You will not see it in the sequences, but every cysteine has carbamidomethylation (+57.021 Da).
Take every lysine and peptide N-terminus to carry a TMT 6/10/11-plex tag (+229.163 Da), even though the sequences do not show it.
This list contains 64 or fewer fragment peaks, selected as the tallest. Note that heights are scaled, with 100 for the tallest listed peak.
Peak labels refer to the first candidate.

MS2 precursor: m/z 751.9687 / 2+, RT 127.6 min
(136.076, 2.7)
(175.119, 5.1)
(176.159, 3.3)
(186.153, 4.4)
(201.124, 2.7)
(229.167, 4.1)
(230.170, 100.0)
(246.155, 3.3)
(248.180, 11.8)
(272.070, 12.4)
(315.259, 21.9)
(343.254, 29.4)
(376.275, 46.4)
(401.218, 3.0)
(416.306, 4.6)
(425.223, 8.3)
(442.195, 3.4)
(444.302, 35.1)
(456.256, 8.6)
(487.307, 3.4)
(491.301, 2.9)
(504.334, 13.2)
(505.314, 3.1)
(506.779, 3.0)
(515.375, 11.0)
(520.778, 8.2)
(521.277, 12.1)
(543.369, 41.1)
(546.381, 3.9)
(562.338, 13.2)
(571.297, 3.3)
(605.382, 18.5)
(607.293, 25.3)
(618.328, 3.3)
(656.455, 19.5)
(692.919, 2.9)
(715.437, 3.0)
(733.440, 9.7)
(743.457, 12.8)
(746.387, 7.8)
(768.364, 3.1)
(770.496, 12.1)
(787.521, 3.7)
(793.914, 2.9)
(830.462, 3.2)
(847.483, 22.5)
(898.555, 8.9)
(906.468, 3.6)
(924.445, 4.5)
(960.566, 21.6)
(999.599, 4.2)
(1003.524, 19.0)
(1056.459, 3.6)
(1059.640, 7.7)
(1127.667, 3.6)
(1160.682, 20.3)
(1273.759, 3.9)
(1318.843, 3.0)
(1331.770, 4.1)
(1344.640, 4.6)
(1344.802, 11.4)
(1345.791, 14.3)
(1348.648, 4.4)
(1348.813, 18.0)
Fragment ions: y(1) = 376.275 | y(2) = 504.334 | y(3) = 605.382 | y(4) = 733.440 | y(5) = 847.483 | y(6) = 960.566 | y(7) = 1059.640 | y(8) = 1160.682 | b(1) = 343.254 | b(2) = 444.302 | b(3) = 543.369 | b(4) = 656.455 | b(5) = 770.496 | b(6) = 898.555 | b(7) = 999.599 | b(8) = 1127.667 | y(2)-17 = 487.307 | y(4)-18 = 715.437 | y(5)-17 = 830.462 | a(1) = 315.259 | a(2) = 416.306 | a(3) = 515.375 | p-17^2 = 743.457 | TV internal = 201.124 | tag ion = 230.170
Top candidate: LTVINQTQK (confident, 99%)
Modifications: only the fixed ones
Formula: C61[13C]8H121N15[15N]2O19
Calculated monoisotopic mass: 1501.9234 Da
Bond coverage: 8 of 8
From protein: Large ribosomal subunit protein uL29 (RPL35, P42766)
Cleavage: one end was not made by the enzyme

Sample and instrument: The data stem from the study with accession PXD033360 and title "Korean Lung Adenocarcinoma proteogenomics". organism=Homo sapiens. Conditions of this sample: material: lung tissue; clinical group: never-smoker lung adenocarcinoma without EGFR or ALK alteration; extract: tryptic peptides, high-pH reversed-phase fraction, global proteome; fraction: 22. The enzyme used for digestion was trypsin. Mass spectrometer: Q Exactive. Fragmentation method: HCD.